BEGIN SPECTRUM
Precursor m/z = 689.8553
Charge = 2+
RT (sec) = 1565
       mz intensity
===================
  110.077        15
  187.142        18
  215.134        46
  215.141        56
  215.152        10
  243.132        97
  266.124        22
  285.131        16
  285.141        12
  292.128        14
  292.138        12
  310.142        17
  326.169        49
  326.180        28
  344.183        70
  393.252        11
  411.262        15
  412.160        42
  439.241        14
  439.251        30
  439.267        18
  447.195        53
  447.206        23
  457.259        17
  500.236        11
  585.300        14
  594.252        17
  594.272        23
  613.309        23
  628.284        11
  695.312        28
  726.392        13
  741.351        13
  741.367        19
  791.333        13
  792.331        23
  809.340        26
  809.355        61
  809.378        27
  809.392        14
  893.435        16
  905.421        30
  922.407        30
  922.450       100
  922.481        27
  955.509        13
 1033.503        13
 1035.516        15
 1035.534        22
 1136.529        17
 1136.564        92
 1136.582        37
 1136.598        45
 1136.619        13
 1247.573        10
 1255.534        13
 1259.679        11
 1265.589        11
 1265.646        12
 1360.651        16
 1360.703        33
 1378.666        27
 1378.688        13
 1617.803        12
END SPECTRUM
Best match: IETIINTFHQY [0.99]
Mods: none
Calculated monoisotopic mass: 1377.6929 Da
Intensity explained: 46%
Backbone bonds with an ion: 8 of 10
From protein: Protein S100-A9 (S100A9, P06702)
Position in protein: 12-22
Measured neutral mass: 1377.696 Da
Order taken from the database: I1-E2, Q10-Y11
Explained peaks: 310.142 y2 | 447.195 y3 | 594.272 y4 | 695.312 y5 | 809.355 y6 | 922.450 y7 | 1035.534 y8 | 1136.582 y9 | 243.132 b2 | 344.183 b3 | 457.259 b4 | 292.128 y2-18 | 791.333 y6-18 | 792.331 y6-17 | 905.421 y7-17 | 326.169 b3-18 | 439.251 b4-18 | 215.141 a2 | 266.124 internal HQ

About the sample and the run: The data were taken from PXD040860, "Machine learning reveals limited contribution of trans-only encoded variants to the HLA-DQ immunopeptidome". Source species: Homo sapiens. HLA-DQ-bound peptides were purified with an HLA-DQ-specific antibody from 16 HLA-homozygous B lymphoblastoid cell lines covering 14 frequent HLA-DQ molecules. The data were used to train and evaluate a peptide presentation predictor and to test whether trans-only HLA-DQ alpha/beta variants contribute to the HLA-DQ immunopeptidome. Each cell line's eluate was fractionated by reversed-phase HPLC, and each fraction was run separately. Sample details: run type: fraction series; strain: IHW09084; material: HLA-homozygous B lymphoblastoid cells; medium: RPMI with 15% fetal bovine serum and sodium pyruvate; extract: HLA-DQ-bound peptides (SPVL3 antibody affinity eluate); fraction: RP-HPLC fraction 16. The analysis was done without digesting the sample with a protease. The spectra were recorded on TripleTOF 5600.